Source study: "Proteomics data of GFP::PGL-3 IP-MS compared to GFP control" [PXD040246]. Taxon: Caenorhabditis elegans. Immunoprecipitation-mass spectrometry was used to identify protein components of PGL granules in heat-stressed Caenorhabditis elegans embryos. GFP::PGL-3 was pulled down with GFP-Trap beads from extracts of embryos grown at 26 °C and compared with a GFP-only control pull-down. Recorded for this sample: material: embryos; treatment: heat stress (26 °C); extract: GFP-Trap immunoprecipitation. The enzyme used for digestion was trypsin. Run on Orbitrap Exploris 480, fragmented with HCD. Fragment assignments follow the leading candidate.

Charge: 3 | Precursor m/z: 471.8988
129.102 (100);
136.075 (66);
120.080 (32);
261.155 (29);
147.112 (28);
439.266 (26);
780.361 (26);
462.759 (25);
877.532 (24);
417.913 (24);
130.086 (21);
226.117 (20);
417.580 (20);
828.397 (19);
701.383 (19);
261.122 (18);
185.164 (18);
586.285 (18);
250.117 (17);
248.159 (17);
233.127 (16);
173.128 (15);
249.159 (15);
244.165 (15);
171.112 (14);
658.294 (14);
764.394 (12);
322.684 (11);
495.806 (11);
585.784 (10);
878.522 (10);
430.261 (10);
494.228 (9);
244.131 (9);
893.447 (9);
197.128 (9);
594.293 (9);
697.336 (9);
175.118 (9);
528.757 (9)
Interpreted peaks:
| m/z | ion |
|---|---|
| 147.11 | y1 |
| 586.29 | y4 |
| 780.36 | y6 |
| 893.45 | y7 |
| 528.76 | y8^2+ |
| 585.78 | y9^2+ |
| 244.13 | b2 |
| 261.12 | b4^2+ |
| 828.40 | b7 |
| 129.10 | y1-H2O |
| 130.09 | y1-NH3 |
| 226.12 | b2-H2O |
| 120.08 | immonium F |
| 136.08 | immonium Y |
ID: DKNYIGHEYFK
Chance of being right: 99%
Elemental formula: C66H92N16O19
Calculated monoisotopic mass: 1412.6725 Da
Precursor error: +1.5 ppm
Explained intensity: 49%
From protein: NADH dehydrogenase [ubiquinone] 1 alpha subcomplex subunit 10, mitochondrial (nuo-4, Q21233)
Position in protein: 193-203
Organism: Caenorhabditis elegans